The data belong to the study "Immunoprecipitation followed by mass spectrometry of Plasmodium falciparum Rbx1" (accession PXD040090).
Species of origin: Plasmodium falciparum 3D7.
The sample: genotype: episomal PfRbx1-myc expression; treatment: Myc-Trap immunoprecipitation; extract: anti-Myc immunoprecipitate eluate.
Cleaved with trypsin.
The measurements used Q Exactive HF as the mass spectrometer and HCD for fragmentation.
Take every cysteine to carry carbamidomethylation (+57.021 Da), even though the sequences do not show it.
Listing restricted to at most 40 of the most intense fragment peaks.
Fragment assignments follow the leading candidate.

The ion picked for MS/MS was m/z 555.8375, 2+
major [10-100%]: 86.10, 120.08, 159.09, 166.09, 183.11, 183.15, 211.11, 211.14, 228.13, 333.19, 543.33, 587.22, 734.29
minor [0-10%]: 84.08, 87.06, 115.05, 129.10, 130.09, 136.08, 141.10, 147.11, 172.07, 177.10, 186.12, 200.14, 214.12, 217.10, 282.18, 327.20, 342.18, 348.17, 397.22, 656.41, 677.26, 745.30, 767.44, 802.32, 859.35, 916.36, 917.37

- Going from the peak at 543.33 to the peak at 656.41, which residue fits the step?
  The spacing of 113.08 matches leucine or isoleucine (L/I), whose residue mass is 113.08.

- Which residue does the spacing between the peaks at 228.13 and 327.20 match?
  Delta = 99.07; match: valine (V) (residue mass 99.07).

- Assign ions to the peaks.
  147.11 y(1)
333.19 y(2)
543.33 y(4)
656.41 y(5)
228.13 b(2)
327.20 b(3)
129.10 y(1)-H2O
130.09 y(1)-NH3
767.44 y(6)-NH3
211.11 b(2)-NH3
200.14 a(2)
183.15 int(LP-CO)
186.12 int(NV-CO)
211.14 int(LP)
214.12 int(NV)
342.18 int(NVQ)
397.22 int(PIW)
84.08 immonium K-NH3
86.10 immonium L/I
87.06 immonium N
159.09 immonium W

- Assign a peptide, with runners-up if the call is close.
  INVQLPIWK
Conf.: 0.99